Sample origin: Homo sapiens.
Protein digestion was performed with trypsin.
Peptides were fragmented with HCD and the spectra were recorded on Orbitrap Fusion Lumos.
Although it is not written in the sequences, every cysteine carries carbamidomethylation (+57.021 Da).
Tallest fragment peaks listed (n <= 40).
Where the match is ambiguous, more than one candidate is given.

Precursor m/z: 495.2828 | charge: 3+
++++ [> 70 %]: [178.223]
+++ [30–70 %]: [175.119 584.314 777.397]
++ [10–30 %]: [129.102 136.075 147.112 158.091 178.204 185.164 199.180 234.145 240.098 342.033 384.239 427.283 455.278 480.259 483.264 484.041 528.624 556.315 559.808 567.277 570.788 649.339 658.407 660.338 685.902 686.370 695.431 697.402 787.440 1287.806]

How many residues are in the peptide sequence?
11 residues.

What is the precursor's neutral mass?
Neutral mass = 3 × (m/z − 1.00728) = 1482.827 Da.

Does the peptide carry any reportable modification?
Yes, the peptide carries a diglycine remnant of ubiquitin on K8.

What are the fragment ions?
175.12: y1+; 658.41: y4+; 787.44: y5+; 384.24: b3+; 455.28: b4+; 584.31: b5+; 697.40: b6+; 158.09: y1-NH3+; 567.28: b5-NH3+

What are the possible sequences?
{"RINAEIEK(gg)QLR": "99%"}

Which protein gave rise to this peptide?
Guanine nucleotide-binding protein subunit alpha-11 (GNA11, P29992), residues 20 to 30.

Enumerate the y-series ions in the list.
y1, y4 and y5.